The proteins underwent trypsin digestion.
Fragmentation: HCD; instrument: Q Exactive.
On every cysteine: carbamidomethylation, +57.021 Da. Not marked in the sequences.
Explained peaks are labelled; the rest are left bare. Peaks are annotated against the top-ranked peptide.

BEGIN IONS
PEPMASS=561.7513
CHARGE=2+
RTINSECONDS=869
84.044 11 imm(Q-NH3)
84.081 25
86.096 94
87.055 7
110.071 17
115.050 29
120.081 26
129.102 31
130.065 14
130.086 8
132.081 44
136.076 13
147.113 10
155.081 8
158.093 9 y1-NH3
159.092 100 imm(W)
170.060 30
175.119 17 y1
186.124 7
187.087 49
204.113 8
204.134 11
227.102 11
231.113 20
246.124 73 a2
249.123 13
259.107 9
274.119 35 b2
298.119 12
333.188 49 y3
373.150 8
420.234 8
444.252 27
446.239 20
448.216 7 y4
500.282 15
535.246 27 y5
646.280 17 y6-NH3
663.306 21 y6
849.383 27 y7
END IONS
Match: SWWQSDTGR (0.99)
Formula: C49H67N15O16
Calculated mass: 1121.4890 Da
Mass error: -0.9 ppm
Cleavages seen: 6 of 8
Neutral mass: 1121.488 Da
Order not fixed by the main ion series: S1-W2, T7-G8